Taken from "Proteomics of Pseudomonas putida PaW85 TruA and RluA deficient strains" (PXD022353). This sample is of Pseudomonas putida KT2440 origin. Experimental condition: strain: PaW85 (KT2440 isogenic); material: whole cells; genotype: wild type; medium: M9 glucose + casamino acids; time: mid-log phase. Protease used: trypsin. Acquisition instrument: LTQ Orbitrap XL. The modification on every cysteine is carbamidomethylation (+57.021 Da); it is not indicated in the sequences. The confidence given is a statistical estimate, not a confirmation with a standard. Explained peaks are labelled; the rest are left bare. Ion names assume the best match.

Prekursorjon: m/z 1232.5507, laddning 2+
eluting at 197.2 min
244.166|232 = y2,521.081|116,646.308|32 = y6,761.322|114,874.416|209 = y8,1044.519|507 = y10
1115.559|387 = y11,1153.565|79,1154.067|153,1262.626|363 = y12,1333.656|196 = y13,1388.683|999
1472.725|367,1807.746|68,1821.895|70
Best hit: VALEDEDDDEAFAGLLDDDTAPK
Certainty: probable, 90%
PTMs: none
Error: +2.3 ppm
Intensity explained: 49%
Bonds covered: 7 of 22
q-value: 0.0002
Organism: Pseudomonas putida
Order not fixed by the main ion series: V1-E10, G14-L15, L16-D17, D18-A21, P22-K23